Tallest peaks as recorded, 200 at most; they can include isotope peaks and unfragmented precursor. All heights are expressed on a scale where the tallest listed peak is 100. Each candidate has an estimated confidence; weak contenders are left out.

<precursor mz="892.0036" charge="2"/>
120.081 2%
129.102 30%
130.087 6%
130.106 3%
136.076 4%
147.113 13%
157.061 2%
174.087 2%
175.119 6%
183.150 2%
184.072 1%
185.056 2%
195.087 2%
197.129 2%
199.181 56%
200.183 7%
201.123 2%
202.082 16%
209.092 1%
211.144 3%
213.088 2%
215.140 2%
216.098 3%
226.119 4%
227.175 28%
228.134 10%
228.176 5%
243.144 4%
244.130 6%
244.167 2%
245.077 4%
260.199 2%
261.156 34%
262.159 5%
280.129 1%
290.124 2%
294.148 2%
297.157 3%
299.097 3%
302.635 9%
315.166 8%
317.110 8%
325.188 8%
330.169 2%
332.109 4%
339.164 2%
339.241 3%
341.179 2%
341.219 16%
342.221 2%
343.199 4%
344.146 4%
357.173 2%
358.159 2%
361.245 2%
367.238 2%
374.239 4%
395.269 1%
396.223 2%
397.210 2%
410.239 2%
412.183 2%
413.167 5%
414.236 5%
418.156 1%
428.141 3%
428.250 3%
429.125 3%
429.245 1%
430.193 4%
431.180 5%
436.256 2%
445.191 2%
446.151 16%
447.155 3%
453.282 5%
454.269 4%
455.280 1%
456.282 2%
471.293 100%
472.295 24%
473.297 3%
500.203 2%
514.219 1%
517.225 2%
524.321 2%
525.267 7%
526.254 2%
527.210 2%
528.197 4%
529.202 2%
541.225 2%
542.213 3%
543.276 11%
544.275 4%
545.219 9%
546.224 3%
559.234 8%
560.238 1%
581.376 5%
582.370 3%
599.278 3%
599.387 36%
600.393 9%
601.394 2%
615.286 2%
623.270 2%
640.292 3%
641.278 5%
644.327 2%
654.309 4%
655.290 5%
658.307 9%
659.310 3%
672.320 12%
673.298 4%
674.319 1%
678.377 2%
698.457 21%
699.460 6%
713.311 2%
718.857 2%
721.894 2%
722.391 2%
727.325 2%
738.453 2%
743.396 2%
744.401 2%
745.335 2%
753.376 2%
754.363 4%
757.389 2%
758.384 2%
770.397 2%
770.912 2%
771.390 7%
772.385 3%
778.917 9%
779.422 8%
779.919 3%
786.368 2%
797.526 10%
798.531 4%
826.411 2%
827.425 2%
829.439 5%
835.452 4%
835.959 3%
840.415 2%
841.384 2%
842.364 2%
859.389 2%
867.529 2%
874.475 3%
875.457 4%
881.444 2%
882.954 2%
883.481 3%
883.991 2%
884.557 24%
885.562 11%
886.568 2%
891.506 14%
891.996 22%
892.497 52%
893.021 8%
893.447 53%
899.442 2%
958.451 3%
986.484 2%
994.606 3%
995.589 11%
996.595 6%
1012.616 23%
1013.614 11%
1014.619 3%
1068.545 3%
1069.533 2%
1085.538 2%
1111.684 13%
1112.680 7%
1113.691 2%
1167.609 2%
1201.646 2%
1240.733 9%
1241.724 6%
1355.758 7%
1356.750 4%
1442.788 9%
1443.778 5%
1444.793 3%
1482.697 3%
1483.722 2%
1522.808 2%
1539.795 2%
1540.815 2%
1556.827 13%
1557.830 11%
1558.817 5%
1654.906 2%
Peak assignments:
* 147.113 = y1 +K
* 261.156 = y2 +N
* 374.239 = y3 +I
* 471.293 = y4 +P
* 599.387 = y5 +K
* 698.457 = y6 +V
* 797.526 = y7 +V
* 884.557 = y8 +S
* 1012.616 = y9 +Q
* 1111.684 = y10 +V
* 1240.733 = y11 +E
* 1355.758 = y12 +D
* 678.377 = y12(2+)
* 1442.788 = y13 +S
* 721.894 = y13(2+)
* 1556.827 = y14 +N
* 778.917 = y14(2+)
* 835.452 = y15(2+) +I
* 227.175 = b2 +II
* 341.219 = b3 +N
* 428.250 = b4 +S
* 543.276 = b5 +D
* 672.320 = b6 +E
* 771.390 = b7 +V
* 899.442 = b8 +Q
* 986.484 = b9 +S
* 1085.538 = b10 +V
* 129.102 = y1-H2O
* 130.087 = y1-NH3
* 243.144 = y2-H2O
* 244.130 = y2-NH3
* 453.282 = y4-H2O
* 454.269 = y4-NH3
* 867.529 = y8-NH3
* 994.606 = y9-H2O
* 995.589 = y9-NH3
* 1539.795 = y14-NH3
* 770.397 = y14-NH3(2+)
* 410.239 = b4-H2O
* 525.267 = b5-H2O
* 526.254 = b5-NH3
* 654.309 = b6-H2O
* 655.290 = b6-NH3
* 753.376 = b7-H2O
* 754.363 = b7-NH3
* 881.444 = b8-H2O
* 199.181 = a2
* 644.327 = a6
* 743.396 = a7
* 883.481 = precursor-NH3(2+)
* 891.996 = precursor(2+)
* 174.087 = internal NS-CO
* 183.150 = internal PI-CO
* 184.072 = internal NS-H2O
* 202.082 = internal NS
* 211.144 = internal PI
* 216.098 = internal QS
* 228.134 = internal IN
* 245.077 = internal DE
* 297.157 = internal INS-H2O
* 299.097 = internal NSD-H2O
* 315.166 = internal INS
* 317.110 = internal NSD
* 325.188 = internal PIN
* 332.109 = internal SDE
* 339.241 = internal KPI
* 344.146 = internal DEV
* 414.236 = internal VQSV
* 430.193 = internal INSD
* 431.180 = internal SDEV
* 446.151 = internal NSDE
* 130.106 = y1-H2O iso1
* 200.183 = a2 iso1
* 262.159 = y2 iso1
* 342.221 = b3 iso1
* 447.155 = internal NSDE iso1
* 472.295 = y4 iso1
* 473.297 = y4 iso2
* 544.275 = b5 iso1
* 600.393 = y5 iso1
* 601.394 = y5 iso2
* 699.460 = y6 iso1
* 722.391 = y13(2+) iso1
* 744.401 = a7 iso1
* 779.422 = y14(2+) iso1
* 779.919 = y14(2+) iso2
* 798.531 = y7 iso1
* 835.959 = y15(2+) iso1
* 883.991 = precursor-NH3(2+) iso1
* 885.562 = y8 iso1
* 886.568 = y8 iso2
* 996.595 = y9-NH3 iso1
* 1013.614 = y9 iso1
* 1014.619 = y9 iso2
* 1112.680 = y10 iso1
* 1113.691 = y10 iso2
* 1356.750 = y12 iso1
* 1557.830 = y14 iso1
ID: IINSDEVQSVVKPINK
Assignment confidence: 0.50
Could also be: LINSDEVQSVVKPINK, probability 0.50
Precursor neutral mass: 1781.993 Da

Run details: Sample source (organism): Brachypodium distachyon. Recorded for this sample: material: leaf; health: healthy; extract: co-immunoprecipitation eluate, in-gel trypsin digest. The protein sample was treated with trypsin for digestion. For these measurements the instrument was Q Exactive HF and fragmentation was done by HCD.